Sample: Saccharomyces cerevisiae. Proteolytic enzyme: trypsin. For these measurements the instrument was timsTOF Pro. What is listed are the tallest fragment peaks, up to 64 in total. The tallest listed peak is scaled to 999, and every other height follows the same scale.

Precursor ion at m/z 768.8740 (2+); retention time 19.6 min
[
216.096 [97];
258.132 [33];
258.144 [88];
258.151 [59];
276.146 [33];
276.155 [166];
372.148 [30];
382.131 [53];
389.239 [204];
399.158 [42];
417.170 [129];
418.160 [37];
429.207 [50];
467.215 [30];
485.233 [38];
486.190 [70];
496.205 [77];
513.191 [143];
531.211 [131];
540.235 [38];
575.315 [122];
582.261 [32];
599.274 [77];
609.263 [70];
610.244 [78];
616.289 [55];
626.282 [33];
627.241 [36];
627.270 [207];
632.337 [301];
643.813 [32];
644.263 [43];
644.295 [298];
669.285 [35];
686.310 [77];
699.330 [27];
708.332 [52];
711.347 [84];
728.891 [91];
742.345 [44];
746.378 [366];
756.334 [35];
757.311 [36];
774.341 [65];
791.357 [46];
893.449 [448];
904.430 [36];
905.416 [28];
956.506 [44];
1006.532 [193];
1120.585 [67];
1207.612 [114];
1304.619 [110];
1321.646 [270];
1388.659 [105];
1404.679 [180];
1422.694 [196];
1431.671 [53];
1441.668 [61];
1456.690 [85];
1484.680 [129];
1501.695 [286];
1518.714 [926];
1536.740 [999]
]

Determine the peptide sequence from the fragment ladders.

Taking the precursor at m/z 768.8740 with its charge of 2+, we get a neutral mass of 1535.733 Da.

y fragments, read from the C-terminus, starting with one water and one proton (19.018):
y2 276.155: +257.137 = a gap consistent with E + K, or R + T
y3 389.239: +113.084 = L/I
y4 575.315: +186.076 = W
y5 632.337: +57.022 = G
y6 746.378: +114.041 = N
y7 893.449: +147.071 = F
y8 1006.532: +113.083 = L/I
y9 1120.585: +114.053 = N
y10 1207.612: +87.027 = S
y11 1321.646: +114.034 = N
y12 1422.694: +101.048 = T
The whole peptide (MH+) lies 114.05 above the last y ion, matching N

The b-ion series, read from the N-terminus, with a start of 1.007 (one proton):
b2 216.096: +215.089 = a gap consistent with N + T, or Q + S
b4 417.170: +201.074 = a gap consistent with N + S
b5 531.211: +114.041 = N
b6 644.295: +113.084 = L/I
b7 791.357: +147.062 = F
b8 905.416: +114.059 = N

Result: NTNSNLFNGWL[257.137 Da], incomplete where a mass is shown. L is written for L/I.

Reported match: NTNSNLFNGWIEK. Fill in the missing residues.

- EK: calculated 257.138, observed 257.137
Whole peptide: calculated 1535.737 Da, measured 1535.733.

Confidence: very high
Peaks accounted for: 276.155: y2, 389.239: y3, 575.315: y4, 632.337: y5, 746.378: y6, 893.449: y7, 1006.532: y8, 1120.585: y9, 1207.612: y10, 1321.646: y11, 1422.694: y12, 216.096: b2, 417.170: b4, 531.211: b5, 644.295: b6, 791.357: b7, 905.416: b8, 258.144: y2-H2O, 1304.619: y11-NH3, 1404.679: y12-H2O, 399.158: b4-H2O, 626.282: b6-H2O, 627.270: b6-NH3, 774.341: b7-NH3, 1536.740: p, 429.207: internal-NSNL